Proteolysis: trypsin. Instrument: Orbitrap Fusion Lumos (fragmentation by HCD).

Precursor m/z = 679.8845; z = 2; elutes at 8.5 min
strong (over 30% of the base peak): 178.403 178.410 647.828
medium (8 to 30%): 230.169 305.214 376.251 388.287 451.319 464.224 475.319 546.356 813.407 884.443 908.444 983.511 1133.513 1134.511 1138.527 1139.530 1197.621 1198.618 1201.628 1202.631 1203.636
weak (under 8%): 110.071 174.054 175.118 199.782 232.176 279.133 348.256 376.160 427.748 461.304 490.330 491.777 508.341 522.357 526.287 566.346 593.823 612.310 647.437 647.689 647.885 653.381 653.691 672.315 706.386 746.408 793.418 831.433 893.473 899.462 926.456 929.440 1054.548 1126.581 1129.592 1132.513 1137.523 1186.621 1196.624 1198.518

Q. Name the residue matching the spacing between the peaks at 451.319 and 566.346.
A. Gap of 115.027 observed, consistent with residue mass 115.027 for aspartate (D).

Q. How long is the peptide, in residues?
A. 7 residues in total.

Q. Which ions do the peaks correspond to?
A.
305.214  intact tag
348.256  a1
376.251  b1
451.319  y1
475.319  b2
546.356  b3
566.346  y2
653.381  y3
706.386  b4
793.418  b5
813.407  y4
884.443  y5
908.444  b6
983.511  y6

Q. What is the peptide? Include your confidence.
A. [TMTpro]-AVAC[Carbamidomethyl]SDK[TMTpro] (very high)

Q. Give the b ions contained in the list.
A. b1, b2, b3, b4, b5 and b6.

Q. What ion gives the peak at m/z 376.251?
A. m/z 376.251 = b1; the first residue (A), charge 1+.